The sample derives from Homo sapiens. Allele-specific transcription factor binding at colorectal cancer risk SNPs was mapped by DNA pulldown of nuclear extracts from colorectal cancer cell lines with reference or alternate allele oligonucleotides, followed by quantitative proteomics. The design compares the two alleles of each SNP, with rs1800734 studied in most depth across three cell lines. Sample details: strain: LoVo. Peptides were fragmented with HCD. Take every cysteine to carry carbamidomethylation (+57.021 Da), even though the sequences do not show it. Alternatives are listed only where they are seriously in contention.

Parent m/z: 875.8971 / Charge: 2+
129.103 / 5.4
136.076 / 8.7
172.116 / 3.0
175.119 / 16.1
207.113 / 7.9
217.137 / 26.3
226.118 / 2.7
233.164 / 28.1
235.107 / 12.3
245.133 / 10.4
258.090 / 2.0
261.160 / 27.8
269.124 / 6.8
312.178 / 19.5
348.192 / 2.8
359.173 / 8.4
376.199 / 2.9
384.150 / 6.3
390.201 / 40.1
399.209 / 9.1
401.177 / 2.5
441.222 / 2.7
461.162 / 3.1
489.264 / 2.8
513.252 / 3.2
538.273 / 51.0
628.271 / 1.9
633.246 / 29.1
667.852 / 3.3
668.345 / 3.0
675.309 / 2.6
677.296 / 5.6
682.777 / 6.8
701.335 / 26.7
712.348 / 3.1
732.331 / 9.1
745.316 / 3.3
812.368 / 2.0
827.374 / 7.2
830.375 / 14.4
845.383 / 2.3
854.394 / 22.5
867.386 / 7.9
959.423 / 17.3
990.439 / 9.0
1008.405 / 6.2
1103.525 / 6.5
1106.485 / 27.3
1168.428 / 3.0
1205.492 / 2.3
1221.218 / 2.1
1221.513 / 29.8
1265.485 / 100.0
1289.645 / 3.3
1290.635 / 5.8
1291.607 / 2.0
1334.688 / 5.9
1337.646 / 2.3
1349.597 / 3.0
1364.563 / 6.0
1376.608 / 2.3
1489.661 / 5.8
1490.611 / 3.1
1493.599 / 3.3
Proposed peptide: [Carbamyl]-MINKDFEEYPEHR [high, 99%]
Modifications: carbamylation on the N-terminus
Chemical formula: C76H111N21O25S
Calculated monoisotopic mass: 1749.7781 Da
Mass error: +0.9 ppm
Matched intensity: 34%
From protein: Exportin-1 (XPO1, O14980)
Protein positions: 833-845
Order not shown by the fragments: M1-I2
Identified fragments:
538.273,y4
1221.513,y9
1106.485,y8
701.335,y5
312.178,y2
959.423,y7
175.119,y1
830.375,y6
732.331,y11^2
136.076,Y immonium
867.386,precursor-NH3^2
513.252,b4-NH3
1349.597,y10
441.222,y3
675.309,y10^2
812.368,y6-H2O
628.271,b5-NH3